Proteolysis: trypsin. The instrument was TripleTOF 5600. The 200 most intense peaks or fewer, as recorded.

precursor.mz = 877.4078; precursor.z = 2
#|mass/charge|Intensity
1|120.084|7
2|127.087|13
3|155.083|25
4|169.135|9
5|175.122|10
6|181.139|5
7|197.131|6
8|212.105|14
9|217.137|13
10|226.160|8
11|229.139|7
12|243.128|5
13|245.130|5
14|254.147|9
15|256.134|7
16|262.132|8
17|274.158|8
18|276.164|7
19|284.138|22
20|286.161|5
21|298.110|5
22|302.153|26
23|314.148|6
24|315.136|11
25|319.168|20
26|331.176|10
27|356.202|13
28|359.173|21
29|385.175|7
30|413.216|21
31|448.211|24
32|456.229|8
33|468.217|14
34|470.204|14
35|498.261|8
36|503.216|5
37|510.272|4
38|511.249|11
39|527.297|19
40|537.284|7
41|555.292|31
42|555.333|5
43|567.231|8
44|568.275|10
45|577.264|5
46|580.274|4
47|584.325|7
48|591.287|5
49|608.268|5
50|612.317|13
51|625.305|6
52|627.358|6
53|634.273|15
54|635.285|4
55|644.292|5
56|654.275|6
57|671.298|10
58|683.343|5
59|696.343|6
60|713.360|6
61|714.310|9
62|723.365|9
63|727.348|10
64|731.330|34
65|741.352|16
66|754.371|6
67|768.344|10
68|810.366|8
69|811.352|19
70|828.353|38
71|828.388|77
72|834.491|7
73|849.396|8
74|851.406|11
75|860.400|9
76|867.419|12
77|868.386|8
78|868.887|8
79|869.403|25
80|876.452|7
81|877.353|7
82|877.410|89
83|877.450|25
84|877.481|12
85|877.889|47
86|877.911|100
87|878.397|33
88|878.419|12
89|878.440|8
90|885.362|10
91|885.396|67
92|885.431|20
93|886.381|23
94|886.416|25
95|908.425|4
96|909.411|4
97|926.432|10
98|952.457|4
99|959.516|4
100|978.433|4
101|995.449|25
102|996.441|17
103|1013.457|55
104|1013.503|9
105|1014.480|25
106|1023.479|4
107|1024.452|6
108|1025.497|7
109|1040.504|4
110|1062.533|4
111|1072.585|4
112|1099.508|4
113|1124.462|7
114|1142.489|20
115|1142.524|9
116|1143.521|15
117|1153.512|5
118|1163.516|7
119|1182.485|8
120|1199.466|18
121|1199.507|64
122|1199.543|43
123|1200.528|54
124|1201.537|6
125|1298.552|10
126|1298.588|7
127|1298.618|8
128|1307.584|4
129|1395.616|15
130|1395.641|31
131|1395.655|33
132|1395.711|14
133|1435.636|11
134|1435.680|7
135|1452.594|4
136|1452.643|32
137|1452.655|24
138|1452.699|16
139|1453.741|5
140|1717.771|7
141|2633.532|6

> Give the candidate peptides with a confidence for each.
GPFGPVGEQGPPGEEGSR
Probability correct: 99%

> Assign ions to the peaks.
175.122: y1 +R
319.168: y3 +GS
448.211: y4 +E
577.264: y5 +E
634.273: y6 +G
731.330: y7 +P
828.388: y8 +P
885.396: y9 +G
1013.457: y10 +Q
1142.524: y11 +E
1199.543: y12 +G
1298.588: y13 +V
1395.655: y14 +P
1452.655: y15 +G
155.083: b2 +GP
302.153: b3 +F
359.173: b4 +G
456.229: b5 +P
555.292: b6 +V
612.317: b7 +G
741.352: b8 +E
869.403: b9 +Q
926.432: b10 +G
1023.479: b11 +P
1435.636: b15
714.310: y7-NH3
810.366: y8-H2O
811.352: y8-NH3
868.386: y9-NH3
995.449: y10-H2O
1182.485: y12-NH3
284.138: b3-H2O
537.284: b6-H2O
851.406: b9-H2O
908.425: b10-H2O
909.411: b10-NH3
127.087: a2
274.158: a3
331.176: a4
527.297: a6
713.360: a8
877.410: precursor²⁺
245.130: PF internal
254.147: GPV internal
511.249: PVGEQ internal
568.275: PVGEQG internal

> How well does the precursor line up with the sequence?
Using the theoretical m/z of 877.4106, one obtains an error of -3.2 ppm.

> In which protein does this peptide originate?
Collagen alpha-1 XXVII chain B (TcWFU_006263, A0ABR4QHL6, Taenia crassiceps), residues 495 to 512 (shared; other genes: 1).